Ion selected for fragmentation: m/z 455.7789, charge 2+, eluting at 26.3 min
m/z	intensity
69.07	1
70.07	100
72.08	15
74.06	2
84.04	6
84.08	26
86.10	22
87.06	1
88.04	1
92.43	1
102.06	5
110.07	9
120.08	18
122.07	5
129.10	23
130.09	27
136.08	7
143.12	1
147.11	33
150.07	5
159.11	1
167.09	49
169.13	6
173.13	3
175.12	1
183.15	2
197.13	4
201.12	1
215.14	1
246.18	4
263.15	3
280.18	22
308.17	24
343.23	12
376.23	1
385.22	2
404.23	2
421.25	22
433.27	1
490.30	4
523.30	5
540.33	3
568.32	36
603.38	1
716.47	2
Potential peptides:
1. (+57.02)-HLIFPVK, probability 75%
2. H(+57.02)LIFPVK, probability 15%
Source protein: Large ribosomal subunit protein bL25 (rplY, P56078) | Protein positions: 54-60
Peak identities under the best match:
Imm-P: 70.07
Imm-V: 72.08
Imm-K-NH3: 84.08
Imm-L/I: 86.10
Imm-H: 110.07
Imm-F: 120.08
y1-H2O: 129.10
y1-NH3: 130.09
y1: 147.11
a1: 167.09
int. PV-CO: 169.13
int. PV: 197.13
y2: 246.18
a2: 280.18
b2: 308.17
y3: 343.23
b3: 421.25
y4: 490.30
a4: 540.33
b4: 568.32
y5: 603.38
y6: 716.47

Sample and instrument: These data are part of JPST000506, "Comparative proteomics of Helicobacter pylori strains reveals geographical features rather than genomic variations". Conditions of this sample: organism: Helicobacter pylori. The protease used was trypsin.